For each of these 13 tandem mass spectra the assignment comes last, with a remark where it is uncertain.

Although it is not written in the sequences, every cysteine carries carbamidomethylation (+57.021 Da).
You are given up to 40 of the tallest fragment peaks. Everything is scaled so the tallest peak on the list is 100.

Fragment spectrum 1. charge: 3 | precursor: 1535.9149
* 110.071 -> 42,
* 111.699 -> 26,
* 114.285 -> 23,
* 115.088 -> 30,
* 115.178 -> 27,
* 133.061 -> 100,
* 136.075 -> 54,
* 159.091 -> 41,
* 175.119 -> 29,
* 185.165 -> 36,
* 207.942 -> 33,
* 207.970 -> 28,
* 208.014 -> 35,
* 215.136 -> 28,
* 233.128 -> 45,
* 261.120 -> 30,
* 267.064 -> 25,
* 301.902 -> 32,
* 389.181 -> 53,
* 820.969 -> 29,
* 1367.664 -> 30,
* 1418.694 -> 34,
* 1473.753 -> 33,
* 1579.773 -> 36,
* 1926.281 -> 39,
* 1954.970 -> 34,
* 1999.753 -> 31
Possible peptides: not identified

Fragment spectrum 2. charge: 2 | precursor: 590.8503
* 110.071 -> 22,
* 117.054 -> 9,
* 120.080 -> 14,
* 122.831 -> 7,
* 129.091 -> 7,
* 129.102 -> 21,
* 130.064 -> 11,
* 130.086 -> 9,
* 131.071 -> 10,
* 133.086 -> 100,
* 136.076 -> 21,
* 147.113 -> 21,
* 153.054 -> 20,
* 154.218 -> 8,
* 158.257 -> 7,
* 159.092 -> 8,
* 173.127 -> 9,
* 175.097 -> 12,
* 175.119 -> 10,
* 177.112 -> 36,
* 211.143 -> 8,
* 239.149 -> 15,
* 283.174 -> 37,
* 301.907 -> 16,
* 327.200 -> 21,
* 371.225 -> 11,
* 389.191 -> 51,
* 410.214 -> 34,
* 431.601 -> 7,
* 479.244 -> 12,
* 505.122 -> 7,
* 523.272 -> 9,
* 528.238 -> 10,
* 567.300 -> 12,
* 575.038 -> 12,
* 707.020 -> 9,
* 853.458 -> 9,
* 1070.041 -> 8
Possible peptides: no confident match

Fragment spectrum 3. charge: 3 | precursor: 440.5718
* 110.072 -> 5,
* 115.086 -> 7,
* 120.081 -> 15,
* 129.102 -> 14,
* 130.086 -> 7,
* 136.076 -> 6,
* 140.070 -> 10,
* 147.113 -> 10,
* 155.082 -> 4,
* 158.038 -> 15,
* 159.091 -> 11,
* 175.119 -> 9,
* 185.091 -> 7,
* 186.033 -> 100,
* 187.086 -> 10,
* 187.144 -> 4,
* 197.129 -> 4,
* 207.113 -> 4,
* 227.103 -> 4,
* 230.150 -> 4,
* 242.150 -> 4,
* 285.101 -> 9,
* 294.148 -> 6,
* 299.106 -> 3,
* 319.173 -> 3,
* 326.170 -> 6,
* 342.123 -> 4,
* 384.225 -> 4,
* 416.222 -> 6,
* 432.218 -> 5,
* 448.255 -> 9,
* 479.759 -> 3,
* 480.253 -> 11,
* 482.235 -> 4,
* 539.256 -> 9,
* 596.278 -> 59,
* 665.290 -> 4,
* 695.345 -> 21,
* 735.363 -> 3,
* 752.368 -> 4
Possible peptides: unassigned

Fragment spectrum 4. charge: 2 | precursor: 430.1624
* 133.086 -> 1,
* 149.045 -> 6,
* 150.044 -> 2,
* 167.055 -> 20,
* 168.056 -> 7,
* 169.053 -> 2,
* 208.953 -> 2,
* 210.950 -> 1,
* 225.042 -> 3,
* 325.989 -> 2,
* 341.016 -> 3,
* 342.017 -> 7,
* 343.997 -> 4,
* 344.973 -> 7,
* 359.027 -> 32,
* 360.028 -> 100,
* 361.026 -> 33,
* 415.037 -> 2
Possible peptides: unassigned

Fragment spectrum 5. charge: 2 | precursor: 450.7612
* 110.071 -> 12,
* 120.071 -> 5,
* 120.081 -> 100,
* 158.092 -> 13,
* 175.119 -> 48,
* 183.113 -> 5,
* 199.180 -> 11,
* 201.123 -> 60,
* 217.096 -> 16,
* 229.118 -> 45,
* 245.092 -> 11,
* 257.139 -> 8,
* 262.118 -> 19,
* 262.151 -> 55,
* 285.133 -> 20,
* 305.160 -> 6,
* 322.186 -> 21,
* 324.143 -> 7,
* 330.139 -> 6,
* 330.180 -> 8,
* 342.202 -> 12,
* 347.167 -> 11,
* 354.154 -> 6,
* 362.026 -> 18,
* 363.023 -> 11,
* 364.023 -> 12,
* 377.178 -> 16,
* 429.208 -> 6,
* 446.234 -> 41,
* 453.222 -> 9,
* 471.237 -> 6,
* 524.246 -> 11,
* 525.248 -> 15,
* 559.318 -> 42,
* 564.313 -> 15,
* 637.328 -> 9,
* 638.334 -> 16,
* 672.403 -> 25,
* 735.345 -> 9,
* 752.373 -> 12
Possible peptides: {"DLLIVGDR": 0.90}
Mass error: +0.2 ppm
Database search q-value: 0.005
Order not shown by the fragments: D1-L2, G6-D7
What each peak is:
y1: 175.119
y3: 347.167
y4: 446.234
y5: 559.318
y6: 672.403
b2: 229.118
b3: 342.202
y1-NH3: 158.092
y3-NH3: 330.139
y4-NH3: 429.208
a2: 201.123

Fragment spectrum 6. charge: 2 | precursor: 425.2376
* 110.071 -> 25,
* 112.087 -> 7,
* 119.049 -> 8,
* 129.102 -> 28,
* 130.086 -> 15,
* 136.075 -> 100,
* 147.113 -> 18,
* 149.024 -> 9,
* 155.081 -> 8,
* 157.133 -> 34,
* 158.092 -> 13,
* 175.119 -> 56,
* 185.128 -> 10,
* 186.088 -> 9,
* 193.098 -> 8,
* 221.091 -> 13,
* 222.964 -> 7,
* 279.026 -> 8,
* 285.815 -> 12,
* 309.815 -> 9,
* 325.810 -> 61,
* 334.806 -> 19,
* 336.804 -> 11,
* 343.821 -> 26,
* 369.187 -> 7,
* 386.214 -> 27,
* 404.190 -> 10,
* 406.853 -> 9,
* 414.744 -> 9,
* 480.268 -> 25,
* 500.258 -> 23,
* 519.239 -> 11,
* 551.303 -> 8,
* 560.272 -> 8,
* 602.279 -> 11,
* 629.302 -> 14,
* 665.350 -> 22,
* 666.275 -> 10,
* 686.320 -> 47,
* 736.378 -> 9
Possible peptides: {"LANAPAHR": 0.90}
Mass error: -1.2 ppm
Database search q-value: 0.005
Order not shown by the fragments: P5-H7
What each peak is:
y1: 175.119
y4: 480.268
y5: 551.303
y6: 665.350
y7: 736.378
b2: 185.128
y1-NH3: 158.092
a2: 157.133
immonium H: 110.071
immonium R-NH3: 112.087

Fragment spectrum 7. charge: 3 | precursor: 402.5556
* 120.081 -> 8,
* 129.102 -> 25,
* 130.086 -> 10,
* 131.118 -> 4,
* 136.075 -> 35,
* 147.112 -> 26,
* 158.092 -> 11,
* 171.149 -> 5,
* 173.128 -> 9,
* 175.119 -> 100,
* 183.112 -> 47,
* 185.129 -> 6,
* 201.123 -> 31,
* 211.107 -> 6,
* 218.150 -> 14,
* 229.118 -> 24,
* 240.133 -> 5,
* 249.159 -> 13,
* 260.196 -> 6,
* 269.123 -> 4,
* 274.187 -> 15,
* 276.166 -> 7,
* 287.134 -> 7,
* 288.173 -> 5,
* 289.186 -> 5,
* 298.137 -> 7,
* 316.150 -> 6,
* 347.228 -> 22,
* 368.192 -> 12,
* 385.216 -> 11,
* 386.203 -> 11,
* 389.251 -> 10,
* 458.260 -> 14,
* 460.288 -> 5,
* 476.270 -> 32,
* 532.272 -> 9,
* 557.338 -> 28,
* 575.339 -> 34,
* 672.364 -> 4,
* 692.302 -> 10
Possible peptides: {"YIEKDPALTR": 0.95}
Mass error: -0.2 ppm
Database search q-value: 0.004
Order not shown by the fragments: Y1-K4
What each peak is:
y1: 175.119
y2: 276.166
y3: 389.251
y4: 460.288
y5: 557.338
y6: 672.364
y1-NH3: 158.092
a2: 249.159
immonium Y: 136.075

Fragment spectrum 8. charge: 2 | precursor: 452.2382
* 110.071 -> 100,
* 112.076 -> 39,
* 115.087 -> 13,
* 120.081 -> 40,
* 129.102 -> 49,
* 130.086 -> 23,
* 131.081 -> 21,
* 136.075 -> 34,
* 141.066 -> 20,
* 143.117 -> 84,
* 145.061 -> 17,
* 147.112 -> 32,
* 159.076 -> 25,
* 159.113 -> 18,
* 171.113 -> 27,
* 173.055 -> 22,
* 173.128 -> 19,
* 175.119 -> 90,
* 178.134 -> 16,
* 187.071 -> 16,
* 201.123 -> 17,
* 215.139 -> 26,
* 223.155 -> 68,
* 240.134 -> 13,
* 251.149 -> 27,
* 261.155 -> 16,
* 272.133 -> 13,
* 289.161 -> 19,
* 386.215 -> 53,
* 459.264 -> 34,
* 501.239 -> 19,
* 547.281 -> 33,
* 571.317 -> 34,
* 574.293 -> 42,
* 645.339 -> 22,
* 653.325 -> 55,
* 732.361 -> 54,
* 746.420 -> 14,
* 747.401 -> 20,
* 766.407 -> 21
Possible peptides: {"GLSADAVNR selected as M+1": 0.90}
Order not shown by the fragments: G1-L2, S3-A4, A6-V7
What each peak is:
y1: 175.119
y2: 289.161
y4: 459.264
y5: 574.293
y7: 732.361
b2: 171.113
y2-NH3: 272.133
b3-H2O: 240.134
a2: 143.117

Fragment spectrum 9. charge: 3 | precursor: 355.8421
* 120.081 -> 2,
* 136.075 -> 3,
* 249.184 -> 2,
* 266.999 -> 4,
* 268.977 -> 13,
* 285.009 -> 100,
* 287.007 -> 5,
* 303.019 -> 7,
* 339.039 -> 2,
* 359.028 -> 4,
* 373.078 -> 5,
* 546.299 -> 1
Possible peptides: no reliable match

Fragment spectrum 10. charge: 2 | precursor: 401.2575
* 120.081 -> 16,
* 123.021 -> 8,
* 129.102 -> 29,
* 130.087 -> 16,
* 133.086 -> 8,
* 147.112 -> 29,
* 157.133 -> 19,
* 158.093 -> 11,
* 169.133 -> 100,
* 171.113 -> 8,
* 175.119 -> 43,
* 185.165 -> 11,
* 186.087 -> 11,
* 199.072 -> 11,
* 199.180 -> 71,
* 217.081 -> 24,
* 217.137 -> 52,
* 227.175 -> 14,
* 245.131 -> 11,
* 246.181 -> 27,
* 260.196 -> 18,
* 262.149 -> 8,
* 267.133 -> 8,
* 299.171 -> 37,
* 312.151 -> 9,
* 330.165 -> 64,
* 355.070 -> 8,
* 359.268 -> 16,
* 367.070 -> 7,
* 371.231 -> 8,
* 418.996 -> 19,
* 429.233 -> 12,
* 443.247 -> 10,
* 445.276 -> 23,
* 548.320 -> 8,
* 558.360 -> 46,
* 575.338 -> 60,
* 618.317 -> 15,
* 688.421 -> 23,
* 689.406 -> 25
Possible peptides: {"IITDLVK": 0.85}
Mass error: -0.4 ppm
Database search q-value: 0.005
Order not shown by the fragments: T3-D4
What each peak is:
y1: 147.112
y2: 246.181
y3: 359.268
y5: 575.338
y6: 688.421
b2: 227.175
b4: 443.247
y1-H2O: 129.102
y1-NH3: 130.087
a2: 199.180
ITD internal: 330.165
TDLV internal: 429.233

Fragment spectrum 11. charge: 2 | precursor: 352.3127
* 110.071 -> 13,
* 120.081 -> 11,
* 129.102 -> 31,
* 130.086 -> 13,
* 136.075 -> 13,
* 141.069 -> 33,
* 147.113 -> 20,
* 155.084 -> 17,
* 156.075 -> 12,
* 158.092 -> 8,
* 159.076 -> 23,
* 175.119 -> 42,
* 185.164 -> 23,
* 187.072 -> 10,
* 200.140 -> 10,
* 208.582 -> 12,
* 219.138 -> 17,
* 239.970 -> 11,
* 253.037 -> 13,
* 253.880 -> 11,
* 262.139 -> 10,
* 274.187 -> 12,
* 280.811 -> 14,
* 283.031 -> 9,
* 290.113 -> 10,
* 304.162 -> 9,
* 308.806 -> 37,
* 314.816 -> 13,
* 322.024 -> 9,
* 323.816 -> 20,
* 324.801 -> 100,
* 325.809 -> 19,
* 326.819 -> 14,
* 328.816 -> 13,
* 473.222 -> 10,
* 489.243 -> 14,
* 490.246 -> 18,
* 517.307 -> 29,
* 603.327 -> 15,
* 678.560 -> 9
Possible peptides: unassigned

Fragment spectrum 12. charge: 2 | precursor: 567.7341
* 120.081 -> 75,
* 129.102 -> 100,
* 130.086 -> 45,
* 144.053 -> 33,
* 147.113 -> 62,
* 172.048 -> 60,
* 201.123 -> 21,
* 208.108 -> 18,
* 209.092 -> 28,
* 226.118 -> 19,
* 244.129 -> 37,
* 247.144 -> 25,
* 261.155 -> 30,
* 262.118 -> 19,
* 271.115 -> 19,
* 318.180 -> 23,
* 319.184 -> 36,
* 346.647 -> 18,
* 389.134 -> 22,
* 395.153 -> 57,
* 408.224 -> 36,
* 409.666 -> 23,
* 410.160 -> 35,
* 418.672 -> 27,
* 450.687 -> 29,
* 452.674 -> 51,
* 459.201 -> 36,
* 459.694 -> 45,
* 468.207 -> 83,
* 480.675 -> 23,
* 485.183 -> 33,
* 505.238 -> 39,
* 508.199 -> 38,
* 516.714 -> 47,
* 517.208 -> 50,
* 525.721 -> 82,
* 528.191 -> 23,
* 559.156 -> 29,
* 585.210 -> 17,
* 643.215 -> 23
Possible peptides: not identified

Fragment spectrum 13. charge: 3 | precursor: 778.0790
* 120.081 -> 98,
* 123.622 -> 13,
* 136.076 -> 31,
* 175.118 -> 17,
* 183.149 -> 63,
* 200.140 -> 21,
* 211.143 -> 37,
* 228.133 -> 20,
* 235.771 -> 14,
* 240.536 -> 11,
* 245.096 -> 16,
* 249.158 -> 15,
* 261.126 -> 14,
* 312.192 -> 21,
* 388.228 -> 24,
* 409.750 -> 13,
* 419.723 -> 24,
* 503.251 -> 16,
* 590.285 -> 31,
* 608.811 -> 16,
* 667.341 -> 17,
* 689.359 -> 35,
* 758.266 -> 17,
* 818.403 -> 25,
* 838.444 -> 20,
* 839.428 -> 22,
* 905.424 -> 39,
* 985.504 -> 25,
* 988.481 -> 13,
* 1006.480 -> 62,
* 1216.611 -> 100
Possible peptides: {"QTVINQATFLPITSEVSDVNR": 0.90}
Mass error: +3.5 ppm
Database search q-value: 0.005
Order not shown by the fragments: Q1-L10, P11-I12, V19-N20
What each peak is:
y1: 175.118
y3: 388.228
y4: 503.251
y5: 590.285
y6: 689.359
y7: 818.403
y8: 905.424
y9: 1006.480
y11: 1216.611
y11^2: 608.811
y9-H2O: 988.481
b6-NH3: 667.341
b8-H2O: 838.444
b8-NH3: 839.428
b9-H2O: 985.504
LP-CO internal: 183.149
IN-CO internal: 200.140
LP internal: 211.143
IN internal: 228.133
PIT internal: 312.192
immonium F: 120.081

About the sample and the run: Cleaved with trypsin. Acquisition: HCD on Q Exactive.